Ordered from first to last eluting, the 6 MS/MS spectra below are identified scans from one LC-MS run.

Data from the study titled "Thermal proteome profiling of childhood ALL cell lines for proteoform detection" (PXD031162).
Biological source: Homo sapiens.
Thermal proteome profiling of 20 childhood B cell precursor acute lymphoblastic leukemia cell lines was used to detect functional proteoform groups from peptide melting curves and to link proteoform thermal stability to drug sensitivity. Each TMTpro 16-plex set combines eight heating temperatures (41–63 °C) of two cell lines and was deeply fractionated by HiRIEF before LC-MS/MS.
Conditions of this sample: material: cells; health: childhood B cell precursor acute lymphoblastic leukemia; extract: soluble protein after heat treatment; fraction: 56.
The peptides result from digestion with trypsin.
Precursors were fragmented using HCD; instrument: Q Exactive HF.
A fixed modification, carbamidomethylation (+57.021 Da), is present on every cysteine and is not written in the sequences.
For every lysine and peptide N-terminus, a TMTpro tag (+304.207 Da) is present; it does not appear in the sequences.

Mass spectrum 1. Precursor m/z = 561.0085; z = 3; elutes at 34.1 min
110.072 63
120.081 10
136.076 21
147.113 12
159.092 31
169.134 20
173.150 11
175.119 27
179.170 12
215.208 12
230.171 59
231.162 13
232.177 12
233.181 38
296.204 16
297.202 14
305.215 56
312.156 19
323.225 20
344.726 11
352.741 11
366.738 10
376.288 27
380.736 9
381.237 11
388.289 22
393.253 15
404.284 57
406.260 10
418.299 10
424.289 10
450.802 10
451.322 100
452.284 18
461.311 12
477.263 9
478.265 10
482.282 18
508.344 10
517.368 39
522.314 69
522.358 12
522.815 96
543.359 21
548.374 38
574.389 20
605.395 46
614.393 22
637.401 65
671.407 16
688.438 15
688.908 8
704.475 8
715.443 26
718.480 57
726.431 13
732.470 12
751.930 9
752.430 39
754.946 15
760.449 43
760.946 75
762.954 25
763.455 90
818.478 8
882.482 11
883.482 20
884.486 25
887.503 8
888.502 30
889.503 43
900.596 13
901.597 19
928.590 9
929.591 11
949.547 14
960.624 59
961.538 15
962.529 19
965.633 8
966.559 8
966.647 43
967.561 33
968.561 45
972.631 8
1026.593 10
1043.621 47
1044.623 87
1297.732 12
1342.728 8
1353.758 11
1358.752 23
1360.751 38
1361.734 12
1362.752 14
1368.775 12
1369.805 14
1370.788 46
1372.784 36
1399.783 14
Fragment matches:
451.322,y1 +K
637.401,y2 +W
752.430,y3 +D
461.311,b1 +R
231.162,b1^2
732.470,b4 +VAT
366.738,b4^2
928.590,b6 +PV
1043.621,b7 +D
522.314,b7^2
543.359,b2-NH3
614.393,b3-NH3
715.443,b4-NH3
406.260,b5-H2O^2
1026.593,b7-NH3
704.475,a4
900.596,a6
159.092,immonium W
305.215,intact tag
522.815,b7^2 13C
901.597,a6 13C
929.591,b6 13C
1044.623,b7 13C
Suggested sequence: RVATPVDWK isolated at M+1, probable

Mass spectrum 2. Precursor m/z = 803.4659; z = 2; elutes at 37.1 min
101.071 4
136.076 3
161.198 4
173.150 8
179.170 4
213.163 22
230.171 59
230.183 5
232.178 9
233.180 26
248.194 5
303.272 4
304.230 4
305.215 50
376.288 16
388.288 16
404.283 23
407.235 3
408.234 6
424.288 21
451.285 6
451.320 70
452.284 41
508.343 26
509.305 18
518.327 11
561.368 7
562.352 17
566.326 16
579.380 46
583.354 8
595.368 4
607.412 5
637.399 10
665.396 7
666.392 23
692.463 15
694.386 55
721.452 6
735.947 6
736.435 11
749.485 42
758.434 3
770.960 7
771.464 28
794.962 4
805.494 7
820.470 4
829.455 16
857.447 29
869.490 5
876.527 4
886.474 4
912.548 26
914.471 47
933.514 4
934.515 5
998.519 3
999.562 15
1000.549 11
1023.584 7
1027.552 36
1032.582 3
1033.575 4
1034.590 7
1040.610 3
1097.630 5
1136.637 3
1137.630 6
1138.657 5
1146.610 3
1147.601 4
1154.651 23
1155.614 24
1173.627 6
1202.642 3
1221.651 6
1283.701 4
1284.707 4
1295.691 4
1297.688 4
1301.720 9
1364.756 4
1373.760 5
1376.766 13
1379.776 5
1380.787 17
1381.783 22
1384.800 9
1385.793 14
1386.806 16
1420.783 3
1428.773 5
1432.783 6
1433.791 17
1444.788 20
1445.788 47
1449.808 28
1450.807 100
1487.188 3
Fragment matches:
451.320,y1 +K
579.380,y2 +Q
692.463,y3 +I
749.485,y4 +G
912.548,y5 +Y
1040.610,y6 +Q
1097.630,y7 +G
1154.651,y8 +G
452.284,b1 +F
509.305,b2 +G
566.326,b3 +G
694.386,b4 +Q
857.447,b5 +Y
914.471,b6 +G
1027.552,b7 +I
1155.614,b8 +Q
561.368,y2-H2O
562.352,y2-NH3
1023.584,y6-NH3
1137.630,y8-NH3
424.288,a1
666.392,a4
829.455,a5
886.474,a6
999.562,a7
794.962,precursor-NH3^2
101.071,immonium Q
136.076,immonium Y
305.215,intact tag
Suggested sequence: FGGQYGIQK, secure

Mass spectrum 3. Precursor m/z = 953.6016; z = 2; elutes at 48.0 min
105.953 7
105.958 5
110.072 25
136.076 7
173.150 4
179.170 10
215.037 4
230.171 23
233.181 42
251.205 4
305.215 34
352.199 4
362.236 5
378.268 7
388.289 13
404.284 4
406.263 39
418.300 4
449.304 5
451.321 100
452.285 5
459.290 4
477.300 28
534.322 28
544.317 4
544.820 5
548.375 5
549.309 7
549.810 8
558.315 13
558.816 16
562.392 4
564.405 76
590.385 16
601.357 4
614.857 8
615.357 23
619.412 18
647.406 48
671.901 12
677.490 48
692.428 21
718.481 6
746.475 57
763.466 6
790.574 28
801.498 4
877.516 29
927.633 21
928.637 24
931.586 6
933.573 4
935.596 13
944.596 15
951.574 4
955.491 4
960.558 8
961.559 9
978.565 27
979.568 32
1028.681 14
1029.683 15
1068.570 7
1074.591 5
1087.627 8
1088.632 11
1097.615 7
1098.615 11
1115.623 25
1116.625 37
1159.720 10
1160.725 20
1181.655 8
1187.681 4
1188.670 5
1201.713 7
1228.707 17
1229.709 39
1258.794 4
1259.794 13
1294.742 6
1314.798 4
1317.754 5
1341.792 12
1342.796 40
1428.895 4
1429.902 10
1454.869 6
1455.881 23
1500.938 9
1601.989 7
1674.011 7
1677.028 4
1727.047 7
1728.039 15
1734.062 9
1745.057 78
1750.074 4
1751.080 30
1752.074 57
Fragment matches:
451.321,y1 +K
564.405,y2 +L
677.490,y3 +I
790.574,y4 +L
927.633,y5 +H
1028.681,y6 +T
1159.720,y7 +M
1258.794,y8 +V
1428.895,y10 +GL
406.263,b1 +T
477.300,b2 +A
534.322,b3 +G
647.406,b4 +L
746.475,b5 +V
877.516,b6 +M
978.565,b7 +T
1115.623,b8 +H
558.315,b8^2
1228.707,b9 +L
614.857,b9^2
1341.792,b10 +I
1454.869,b11 +L
459.290,b2-H2O
960.558,b7-H2O
1097.615,b8-H2O
549.309,b8-H2O^2
378.268,a1
449.304,a2
619.412,a4
718.481,a5
1087.627,a8
352.199,int. THL
110.072,immonium H
305.215,intact tag
549.810,b8-H2O^2 13C
558.816,b8^2 13C
615.357,b9^2 13C
928.637,y5 13C
961.559,b7-H2O 13C
979.568,b7 13C
1029.683,y6 13C
1088.632,a8 13C
1098.615,b8-H2O 13C
1116.625,b8 13C
1160.725,y7 13C
1229.709,b9 13C
1259.794,y8 13C
1342.796,b10 13C
1429.902,y10 13C
1455.881,b11 13C
Suggested sequence: TAGLVMTHLILK isolated at M+1, secure

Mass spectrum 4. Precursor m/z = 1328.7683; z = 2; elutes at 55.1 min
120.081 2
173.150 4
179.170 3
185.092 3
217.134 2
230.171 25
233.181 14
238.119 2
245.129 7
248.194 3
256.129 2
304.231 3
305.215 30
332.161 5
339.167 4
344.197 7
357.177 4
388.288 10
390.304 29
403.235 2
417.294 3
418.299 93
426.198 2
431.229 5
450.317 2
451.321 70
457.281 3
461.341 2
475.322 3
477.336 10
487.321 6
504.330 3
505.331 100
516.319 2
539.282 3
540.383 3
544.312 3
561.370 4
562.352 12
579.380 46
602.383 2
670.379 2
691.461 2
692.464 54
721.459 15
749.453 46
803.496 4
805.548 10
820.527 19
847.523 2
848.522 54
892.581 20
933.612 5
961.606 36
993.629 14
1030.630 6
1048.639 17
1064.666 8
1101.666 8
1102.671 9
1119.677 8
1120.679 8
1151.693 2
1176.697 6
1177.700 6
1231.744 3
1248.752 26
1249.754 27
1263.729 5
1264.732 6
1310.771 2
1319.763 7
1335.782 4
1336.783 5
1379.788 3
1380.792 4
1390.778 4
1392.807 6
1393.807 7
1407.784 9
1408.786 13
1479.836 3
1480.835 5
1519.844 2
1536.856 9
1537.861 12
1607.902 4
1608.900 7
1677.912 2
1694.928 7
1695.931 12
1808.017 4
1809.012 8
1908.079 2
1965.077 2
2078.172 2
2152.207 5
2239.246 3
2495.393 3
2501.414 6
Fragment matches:
451.321,y1 +K
579.380,y2 +Q
692.464,y3 +L
805.548,y4 +I
892.581,y5 +S
993.629,y6 +T
1064.666,y7 +A
1151.693,y8 +S
1248.752,y9 +P
1335.782,y10 +S
1392.807,y11 +G
1479.836,y12 +S
1536.856,y13 +G
1607.902,y14 +A
1694.928,y15 +S
1808.017,y16 +L
418.299,b1 +L
505.331,b2 +S
602.383,b3 +P
749.453,b4 +F
848.522,b5 +V
961.606,b6 +L
1048.639,b7 +S
1119.677,b8 +A
1176.697,b9 +G
1263.729,b10 +S
1407.784,b12 +GS
561.370,y2-H2O
562.352,y2-NH3
1519.844,y13-NH3
1677.912,y15-NH3
487.321,b2-H2O
1030.630,b7-H2O
1101.666,b8-H2O
390.304,a1
477.336,a2
721.459,a4
820.527,a5
933.612,a6
1379.788,a12
1319.763,precursor-NH3^2
185.092,int. SP
217.134,int. PF-CO
238.119,int. PSA-H2O
245.129,int. PF
256.129,int. PSA
332.161,int. SPF
344.197,int. PFV
357.177,int. PSAT
431.229,int. SPFV
457.281,int. PFVL
544.312,int. PFVLS
120.081,immonium F
305.215,intact tag
1102.671,b8-H2O 13C
1120.679,b8 13C
1177.700,b9 13C
1249.754,y9 13C
1264.732,b10 13C
1336.783,y10 13C
1380.792,a12 13C
1393.807,y11 13C
1408.786,b12 13C
1480.835,y12 13C
1537.861,y13 13C
1608.900,y14 13C
1695.931,y15 13C
1809.012,y16 13C
Suggested sequence: LSPFVLSAGSGSPSATSILQK isolated at M+1, secure

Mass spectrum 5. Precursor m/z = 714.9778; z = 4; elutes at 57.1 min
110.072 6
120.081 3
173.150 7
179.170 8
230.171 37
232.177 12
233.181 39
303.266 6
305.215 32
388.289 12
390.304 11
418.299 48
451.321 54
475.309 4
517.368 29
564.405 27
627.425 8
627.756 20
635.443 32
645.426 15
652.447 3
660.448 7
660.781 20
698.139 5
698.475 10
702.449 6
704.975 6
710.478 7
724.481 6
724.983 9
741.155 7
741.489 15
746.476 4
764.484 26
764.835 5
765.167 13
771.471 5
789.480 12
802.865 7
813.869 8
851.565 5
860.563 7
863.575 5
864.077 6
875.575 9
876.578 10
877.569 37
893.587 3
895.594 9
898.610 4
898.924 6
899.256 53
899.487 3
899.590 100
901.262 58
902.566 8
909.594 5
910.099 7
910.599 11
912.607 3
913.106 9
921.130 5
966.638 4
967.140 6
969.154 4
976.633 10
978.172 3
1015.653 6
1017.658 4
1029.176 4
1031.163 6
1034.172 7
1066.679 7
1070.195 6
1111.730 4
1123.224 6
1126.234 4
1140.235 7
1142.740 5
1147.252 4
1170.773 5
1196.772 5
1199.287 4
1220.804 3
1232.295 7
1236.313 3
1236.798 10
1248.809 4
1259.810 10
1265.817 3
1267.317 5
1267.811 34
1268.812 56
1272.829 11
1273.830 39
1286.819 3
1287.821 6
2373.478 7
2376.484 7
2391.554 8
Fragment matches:
451.321,y1 +K
564.405,y2 +L
635.443,y3 +A
764.484,y4 +E
877.569,y5 +L
976.633,y6 +V
704.975,y7^2 +K
921.130,y8^2 +K
418.299,b1 +L
517.368,b2 +V
645.426,b3 +Q
702.449,b4 +G
789.480,b5 +S
902.566,b6 +I
1015.653,b7 +L
724.481,b8^2 +K
627.425,b9^3 +K
660.448,b10^3 +V
698.139,b11^3 +L
741.155,b12^3 +E
764.835,b13^3 +A
746.476,y4-H2O
912.607,y8-NH3^2
969.154,y9-NH3^2
771.471,b5-H2O
390.304,a1
710.478,precursor-NH3^4
305.215,intact tag
627.756,b9^3 13C
660.781,b10^3 13C
698.475,b11^3 13C
724.983,b8^2 13C
741.489,b12^3 13C
765.167,b13^3 13C
913.106,y8-NH3^2 13C
Suggested sequence: LVQGSILKKVLEALK isolated at M+1, secure

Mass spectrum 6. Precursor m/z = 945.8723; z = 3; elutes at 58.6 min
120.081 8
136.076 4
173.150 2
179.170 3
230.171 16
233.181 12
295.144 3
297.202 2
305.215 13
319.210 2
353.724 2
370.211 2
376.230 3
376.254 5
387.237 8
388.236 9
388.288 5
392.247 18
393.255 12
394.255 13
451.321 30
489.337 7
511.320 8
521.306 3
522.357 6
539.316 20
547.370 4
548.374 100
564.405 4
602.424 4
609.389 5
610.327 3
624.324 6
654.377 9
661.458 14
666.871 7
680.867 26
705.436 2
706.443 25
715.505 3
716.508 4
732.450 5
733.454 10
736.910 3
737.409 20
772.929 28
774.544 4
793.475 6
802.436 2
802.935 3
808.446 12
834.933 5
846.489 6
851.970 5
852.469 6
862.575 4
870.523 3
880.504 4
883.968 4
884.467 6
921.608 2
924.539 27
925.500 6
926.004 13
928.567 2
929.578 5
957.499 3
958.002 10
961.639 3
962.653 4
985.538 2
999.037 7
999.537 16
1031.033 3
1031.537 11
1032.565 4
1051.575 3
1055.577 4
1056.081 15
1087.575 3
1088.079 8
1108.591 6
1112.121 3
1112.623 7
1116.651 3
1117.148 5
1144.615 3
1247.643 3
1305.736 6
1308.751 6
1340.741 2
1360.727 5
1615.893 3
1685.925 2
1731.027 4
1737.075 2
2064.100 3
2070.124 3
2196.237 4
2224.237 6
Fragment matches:
451.321,y1 +K
548.374,y2 +P
661.458,y3 +L
774.544,y4 +L
921.608,y5 +F
392.247,b1 +S
539.316,b2 +F
1032.565,b7
883.968,b13^2
957.499,b14^2 +F
1031.033,b15^2 +F
1087.575,b16^2 +L
521.306,b2-H2O
511.320,a2
120.081,immonium F
305.215,intact tag
884.467,b13^2 13C
958.002,b14^2 13C
1031.537,b15^2 13C
1088.079,b16^2 13C
Suggested sequence: SFPPLADRFM(ox)NAVFFLLPK isolated at M+1, secure